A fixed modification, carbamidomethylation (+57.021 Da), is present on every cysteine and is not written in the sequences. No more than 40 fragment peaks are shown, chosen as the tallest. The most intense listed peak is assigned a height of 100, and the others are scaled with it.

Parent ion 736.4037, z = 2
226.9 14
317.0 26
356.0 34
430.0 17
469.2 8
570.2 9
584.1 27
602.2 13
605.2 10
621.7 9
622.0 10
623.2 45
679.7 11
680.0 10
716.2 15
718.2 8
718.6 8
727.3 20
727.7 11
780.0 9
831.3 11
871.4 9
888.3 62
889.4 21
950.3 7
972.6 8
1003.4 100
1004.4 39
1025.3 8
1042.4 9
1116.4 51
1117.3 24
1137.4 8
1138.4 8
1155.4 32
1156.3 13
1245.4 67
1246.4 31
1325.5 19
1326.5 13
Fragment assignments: 317.0 is y3 +GIK; 430.0 is y4 +I; 602.2 is y6 +TA; 716.2 is y7 +N; 831.3 is y8 +D; 888.3 is y9 +G; 1003.4 is y10 +D; 1116.4 is y11 +I; 1245.4 is y12 +E; 679.7 is y13++ +I; 226.9 is b2 +II; 356.0 is b3 +E; 469.2 is b4 +I; 584.1 is b5 +D; 1042.4 is b10; 1155.4 is b11 +I; 1325.5 is b13 +GI; 1025.3 is b10-NH3; 1137.4 is b11-H2O; 1138.4 is b11-NH3; 623.2 is b6-H2O or y12++; 727.3 is precursor-H2O++; 889.4 is y9 13C; 1004.4 is y10 13C; 1117.3 is y11 13C; 1156.3 is b11 13C; 1246.4 is y12 13C; 1326.5 is b13 13C
Candidates, best first:
1) IIEIDGDNTAIGIK (prob. 99%)
Modified residues: none
Elemental formula: C64H110N16O23
Calculated monoisotopic mass: 1470.7930 Da
Precursor error: -0.1 ppm
Bond coverage: 11 of 13
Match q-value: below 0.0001
Stretches of unproven order: T9-A10, G12-I13

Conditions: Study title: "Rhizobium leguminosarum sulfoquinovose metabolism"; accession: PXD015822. Species: Rhizobium cf. leguminosarum. Experimental condition: material: whole cell lysate; treatment: sulfoquinovose. Protein digestion was performed with trypsin. Run on LTQ Orbitrap Elite, fragmented with CID. Fragments were measured at unit resolution, so match them within 0.5 m/z.